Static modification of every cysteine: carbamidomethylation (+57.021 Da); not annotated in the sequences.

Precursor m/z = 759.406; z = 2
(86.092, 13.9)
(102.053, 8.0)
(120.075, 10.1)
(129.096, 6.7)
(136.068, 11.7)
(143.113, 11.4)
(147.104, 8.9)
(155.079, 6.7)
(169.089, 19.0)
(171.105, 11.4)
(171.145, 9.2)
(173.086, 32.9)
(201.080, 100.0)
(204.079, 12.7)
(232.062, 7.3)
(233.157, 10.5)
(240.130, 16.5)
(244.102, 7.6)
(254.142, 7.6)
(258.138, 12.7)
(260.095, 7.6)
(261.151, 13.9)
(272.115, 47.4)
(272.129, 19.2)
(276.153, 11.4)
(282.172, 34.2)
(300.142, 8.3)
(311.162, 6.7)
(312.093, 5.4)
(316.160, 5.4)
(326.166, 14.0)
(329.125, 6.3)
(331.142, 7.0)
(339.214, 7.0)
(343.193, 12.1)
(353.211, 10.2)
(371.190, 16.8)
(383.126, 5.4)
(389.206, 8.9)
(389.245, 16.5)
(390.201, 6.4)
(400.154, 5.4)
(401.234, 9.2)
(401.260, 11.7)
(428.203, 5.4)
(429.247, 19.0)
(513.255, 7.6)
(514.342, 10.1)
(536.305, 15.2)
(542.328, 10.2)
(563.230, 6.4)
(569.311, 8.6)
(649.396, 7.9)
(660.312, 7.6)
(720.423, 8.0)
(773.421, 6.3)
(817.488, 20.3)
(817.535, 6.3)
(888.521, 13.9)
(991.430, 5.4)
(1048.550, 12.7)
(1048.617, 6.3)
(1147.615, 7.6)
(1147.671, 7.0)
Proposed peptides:
  AEAVVCAPALFLEK	99%
Formula: C69H112N16O20S | Calculated mass: 1516.7960 Da | Share of listed intensity explained: 18% | Backbone bonds with an ion: 10 of 13 | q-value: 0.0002 | Protein's organism: Bacillus subtilis | Measured neutral mass: 1516.797 Da | Residues whose order the peaks leave open: A1-A3, E13-K14
Peak assignments:
(86.092, 13.9) = unknown
(102.053, 8.0) = unknown
(120.075, 10.1) = unknown
(129.096, 6.7) = unknown
(136.068, 11.7) = unknown
(143.113, 11.4) = unknown
(147.104, 8.9) = unknown
(155.079, 6.7) = unknown
(169.089, 19.0) = unknown
(171.105, 11.4) = unknown
(171.145, 9.2) = unknown
(173.086, 32.9) = unknown
(201.080, 100.0) = unknown
(204.079, 12.7) = unknown
(232.062, 7.3) = unknown
(233.157, 10.5) = unknown
(240.130, 16.5) = unknown
(244.102, 7.6) = unknown
(254.142, 7.6) = unknown
(258.138, 12.7) = unknown
(260.095, 7.6) = unknown
(261.151, 13.9) = unknown
(272.115, 47.4) = unknown
(272.129, 19.2) = b3
(276.153, 11.4) = y2
(282.172, 34.2) = unknown
(300.142, 8.3) = unknown
(311.162, 6.7) = unknown
(312.093, 5.4) = unknown
(316.160, 5.4) = unknown
(326.166, 14.0) = unknown
(329.125, 6.3) = unknown
(331.142, 7.0) = unknown
(339.214, 7.0) = unknown
(343.193, 12.1) = unknown
(353.211, 10.2) = unknown
(371.190, 16.8) = b4
(383.126, 5.4) = unknown
(389.206, 8.9) = unknown
(389.245, 16.5) = y3
(390.201, 6.4) = unknown
(400.154, 5.4) = unknown
(401.234, 9.2) = unknown
(401.260, 11.7) = unknown
(428.203, 5.4) = unknown
(429.247, 19.0) = unknown
(513.255, 7.6) = unknown
(514.342, 10.1) = unknown
(536.305, 15.2) = y4
(542.328, 10.2) = unknown
(563.230, 6.4) = unknown
(569.311, 8.6) = unknown
(649.396, 7.9) = y5
(660.312, 7.6) = unknown
(720.423, 8.0) = y6
(773.421, 6.3) = unknown
(817.488, 20.3) = y7
(817.535, 6.3) = unknown
(888.521, 13.9) = y8
(991.430, 5.4) = unknown
(1048.550, 12.7) = y9
(1048.617, 6.3) = unknown
(1147.615, 7.6) = y10
(1147.671, 7.0) = unknown

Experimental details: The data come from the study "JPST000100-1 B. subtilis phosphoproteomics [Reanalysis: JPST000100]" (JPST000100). Species: Bacillus subtilis. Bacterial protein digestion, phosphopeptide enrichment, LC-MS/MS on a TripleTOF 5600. Conditions of this sample: extract: phosphopeptide enrichment. Peptides were generated by digestion with trypsin. The measurements were made on TripleTOF 5600.